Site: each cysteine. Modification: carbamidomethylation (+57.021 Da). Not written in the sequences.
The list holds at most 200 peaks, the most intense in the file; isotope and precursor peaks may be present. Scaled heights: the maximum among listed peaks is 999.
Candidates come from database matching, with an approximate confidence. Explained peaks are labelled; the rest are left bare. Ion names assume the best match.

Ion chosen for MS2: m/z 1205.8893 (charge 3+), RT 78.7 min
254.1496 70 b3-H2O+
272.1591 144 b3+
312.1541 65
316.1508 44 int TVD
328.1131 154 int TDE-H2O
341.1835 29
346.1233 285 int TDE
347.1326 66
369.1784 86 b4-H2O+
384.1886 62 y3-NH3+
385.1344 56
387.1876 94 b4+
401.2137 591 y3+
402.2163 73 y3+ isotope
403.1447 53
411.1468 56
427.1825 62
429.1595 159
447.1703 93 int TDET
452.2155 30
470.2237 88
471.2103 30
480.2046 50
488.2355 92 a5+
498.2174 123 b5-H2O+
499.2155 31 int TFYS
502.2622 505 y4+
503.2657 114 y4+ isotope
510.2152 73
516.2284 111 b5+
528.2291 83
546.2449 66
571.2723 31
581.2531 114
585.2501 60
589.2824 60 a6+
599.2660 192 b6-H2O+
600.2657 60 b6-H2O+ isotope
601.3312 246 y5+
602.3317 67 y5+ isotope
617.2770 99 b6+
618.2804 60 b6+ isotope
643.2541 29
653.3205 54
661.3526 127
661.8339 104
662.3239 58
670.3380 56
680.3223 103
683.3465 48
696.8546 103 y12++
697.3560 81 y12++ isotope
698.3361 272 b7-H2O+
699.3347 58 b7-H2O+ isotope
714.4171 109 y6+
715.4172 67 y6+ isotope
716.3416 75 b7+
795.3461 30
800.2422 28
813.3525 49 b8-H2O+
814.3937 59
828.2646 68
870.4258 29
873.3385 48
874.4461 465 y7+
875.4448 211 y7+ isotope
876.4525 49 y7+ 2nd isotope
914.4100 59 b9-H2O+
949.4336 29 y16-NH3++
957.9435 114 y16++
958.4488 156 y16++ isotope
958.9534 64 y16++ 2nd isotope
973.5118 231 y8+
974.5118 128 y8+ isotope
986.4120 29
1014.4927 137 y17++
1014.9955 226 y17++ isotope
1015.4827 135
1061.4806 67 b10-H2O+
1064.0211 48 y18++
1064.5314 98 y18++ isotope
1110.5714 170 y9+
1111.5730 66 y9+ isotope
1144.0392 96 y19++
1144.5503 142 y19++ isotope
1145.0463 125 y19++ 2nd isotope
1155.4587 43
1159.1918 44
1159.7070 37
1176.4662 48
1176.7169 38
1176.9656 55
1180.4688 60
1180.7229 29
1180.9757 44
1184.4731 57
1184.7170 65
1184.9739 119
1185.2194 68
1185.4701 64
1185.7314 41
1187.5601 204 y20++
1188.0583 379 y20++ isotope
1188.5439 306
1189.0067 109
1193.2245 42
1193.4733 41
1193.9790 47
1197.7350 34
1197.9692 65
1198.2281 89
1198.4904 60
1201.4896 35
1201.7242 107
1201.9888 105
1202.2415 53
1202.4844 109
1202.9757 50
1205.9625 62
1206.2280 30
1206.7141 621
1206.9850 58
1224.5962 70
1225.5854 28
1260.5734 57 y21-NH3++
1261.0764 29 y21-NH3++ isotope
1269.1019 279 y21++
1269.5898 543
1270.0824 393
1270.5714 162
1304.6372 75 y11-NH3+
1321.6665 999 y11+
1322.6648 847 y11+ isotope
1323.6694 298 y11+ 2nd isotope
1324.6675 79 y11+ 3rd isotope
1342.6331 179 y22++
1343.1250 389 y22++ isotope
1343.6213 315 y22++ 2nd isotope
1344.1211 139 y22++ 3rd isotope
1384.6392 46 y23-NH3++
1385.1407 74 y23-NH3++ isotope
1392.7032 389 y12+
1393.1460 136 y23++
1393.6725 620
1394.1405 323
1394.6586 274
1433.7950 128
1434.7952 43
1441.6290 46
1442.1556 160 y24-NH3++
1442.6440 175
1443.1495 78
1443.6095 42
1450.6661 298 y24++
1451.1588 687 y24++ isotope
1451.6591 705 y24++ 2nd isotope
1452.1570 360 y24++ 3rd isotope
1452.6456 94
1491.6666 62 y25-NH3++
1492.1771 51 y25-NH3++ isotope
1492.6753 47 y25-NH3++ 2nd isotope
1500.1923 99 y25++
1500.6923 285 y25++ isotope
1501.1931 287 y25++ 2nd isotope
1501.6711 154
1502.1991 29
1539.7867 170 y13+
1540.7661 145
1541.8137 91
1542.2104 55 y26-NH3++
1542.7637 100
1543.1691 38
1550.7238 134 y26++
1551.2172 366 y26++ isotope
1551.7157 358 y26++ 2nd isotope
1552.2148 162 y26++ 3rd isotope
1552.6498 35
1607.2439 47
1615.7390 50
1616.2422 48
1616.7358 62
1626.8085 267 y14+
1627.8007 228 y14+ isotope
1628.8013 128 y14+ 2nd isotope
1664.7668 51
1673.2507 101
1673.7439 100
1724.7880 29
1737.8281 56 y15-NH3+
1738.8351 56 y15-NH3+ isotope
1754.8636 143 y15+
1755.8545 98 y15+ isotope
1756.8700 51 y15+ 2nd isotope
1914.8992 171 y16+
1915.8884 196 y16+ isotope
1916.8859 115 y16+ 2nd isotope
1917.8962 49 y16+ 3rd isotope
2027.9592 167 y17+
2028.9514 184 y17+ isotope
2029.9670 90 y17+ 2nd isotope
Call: GLTDETVDTFYSCVLCQSFAPNHVCIVTPER, 0.99
Modifications: only the fixed ones
Molecular formula: C156H239N41O52S3
Calculated mass: 3614.6480 Da
Precursor error: -0.5 ppm
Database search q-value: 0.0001
Observed mass: 3614.646 Da
Residues the ladder does not order: G1-T3, P21-N22, P29-R31

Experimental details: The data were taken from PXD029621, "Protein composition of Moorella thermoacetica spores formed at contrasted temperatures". This one is from Moorella thermoacetica ATCC 39073. Sample details: strain: ATCC 39073; material: spores; treatment: sporulation at 55 °C; medium: meat liver agar; extract: total spore protein extract. Digestion: trypsin. Which instrument and fragmentation? Exactive Plus and HCD.